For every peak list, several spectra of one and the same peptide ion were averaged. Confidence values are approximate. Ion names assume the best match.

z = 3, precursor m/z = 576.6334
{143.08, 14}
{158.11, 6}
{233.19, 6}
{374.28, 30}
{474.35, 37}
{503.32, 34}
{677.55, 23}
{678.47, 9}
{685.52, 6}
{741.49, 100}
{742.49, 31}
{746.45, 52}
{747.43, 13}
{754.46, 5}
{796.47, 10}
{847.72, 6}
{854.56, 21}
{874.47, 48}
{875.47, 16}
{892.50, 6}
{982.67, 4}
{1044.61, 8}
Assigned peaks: y4 at 374.28, y5 +E at 503.32, y8 +DGA at 746.45, y10 +GA at 874.47, y12 +GL at 1044.61, y15++ +VPL at 677.55, b4 at 474.35, b7 +PLG at 741.49, b8 +L at 854.56, b10 +GA at 982.67, y1-NH3 at 158.11, b7 iso1 at 742.49, y8 iso1 at 747.43, y10 iso1 at 875.47
Putative peptide: RAM[Oxidation]VPLGLGADGAEAAGR - probable, 90%
Modified residues: oxidation on M3; Formula: C71H122N24O24S; Bonds covered: 8 of 17

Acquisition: Sample origin: Zea mays. The peptide ions were fragmented by HCD. Expect fragment mass errors of up to 0.5 m/z.